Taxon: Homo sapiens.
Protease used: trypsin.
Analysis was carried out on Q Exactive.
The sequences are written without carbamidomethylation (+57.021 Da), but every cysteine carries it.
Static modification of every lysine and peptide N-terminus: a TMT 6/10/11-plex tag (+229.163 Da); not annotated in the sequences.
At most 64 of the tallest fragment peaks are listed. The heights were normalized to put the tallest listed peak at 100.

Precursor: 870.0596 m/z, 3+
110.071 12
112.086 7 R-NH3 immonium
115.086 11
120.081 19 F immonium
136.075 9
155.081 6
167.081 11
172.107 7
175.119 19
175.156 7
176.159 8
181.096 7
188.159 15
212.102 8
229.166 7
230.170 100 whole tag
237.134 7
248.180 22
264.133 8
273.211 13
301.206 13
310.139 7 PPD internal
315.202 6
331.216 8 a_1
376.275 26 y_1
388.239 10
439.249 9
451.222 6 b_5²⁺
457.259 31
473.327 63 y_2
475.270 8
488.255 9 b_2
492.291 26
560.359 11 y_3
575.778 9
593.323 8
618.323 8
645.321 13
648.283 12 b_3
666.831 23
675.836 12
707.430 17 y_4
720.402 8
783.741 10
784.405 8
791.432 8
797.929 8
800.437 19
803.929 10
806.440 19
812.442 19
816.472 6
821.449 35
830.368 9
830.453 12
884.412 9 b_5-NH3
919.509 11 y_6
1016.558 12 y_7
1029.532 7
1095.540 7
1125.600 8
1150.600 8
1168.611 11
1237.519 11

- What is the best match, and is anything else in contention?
  EECPRPM[+15.9949]S[+79.9663]IS[+79.9663]PPDFSPK 99%

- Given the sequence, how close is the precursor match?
  The calculated m/z comes out at 870.0592, for an error of +0.5 ppm.